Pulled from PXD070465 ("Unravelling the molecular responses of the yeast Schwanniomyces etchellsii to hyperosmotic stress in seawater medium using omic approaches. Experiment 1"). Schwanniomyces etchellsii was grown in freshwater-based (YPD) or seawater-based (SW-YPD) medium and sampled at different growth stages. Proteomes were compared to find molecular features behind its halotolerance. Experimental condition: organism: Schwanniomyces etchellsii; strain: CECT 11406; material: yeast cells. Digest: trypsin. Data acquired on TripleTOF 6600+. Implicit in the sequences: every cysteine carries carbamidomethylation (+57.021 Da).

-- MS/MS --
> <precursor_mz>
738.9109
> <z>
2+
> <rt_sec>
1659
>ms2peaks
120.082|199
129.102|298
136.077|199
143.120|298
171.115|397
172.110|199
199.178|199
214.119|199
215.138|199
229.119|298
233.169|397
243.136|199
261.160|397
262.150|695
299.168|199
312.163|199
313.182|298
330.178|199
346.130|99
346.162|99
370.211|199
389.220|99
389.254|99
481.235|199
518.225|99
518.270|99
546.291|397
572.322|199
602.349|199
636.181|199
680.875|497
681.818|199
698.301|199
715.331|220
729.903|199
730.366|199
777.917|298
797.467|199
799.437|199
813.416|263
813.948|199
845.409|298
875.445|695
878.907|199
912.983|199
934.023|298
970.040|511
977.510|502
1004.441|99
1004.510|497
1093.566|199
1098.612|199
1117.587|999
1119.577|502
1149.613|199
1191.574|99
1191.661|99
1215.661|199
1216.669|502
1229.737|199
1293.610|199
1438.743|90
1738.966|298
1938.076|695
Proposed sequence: FLVLETEVGNISR
Est. probability: 0.90
Other candidates: none
Elemental formula: C66H109N17O21; Precursor error: +6.0 ppm; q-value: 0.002; Measured neutral mass: 1475.807 Da
Assigned peaks:
ion	m/z
y2	262.150
y5	546.291
y8	875.445
y9	1004.510
y10	1117.587
y11	1216.669
b2	261.160
b5	602.349
b11	1215.661
a2	233.169
p-H2O^2	729.903
F immonium	120.082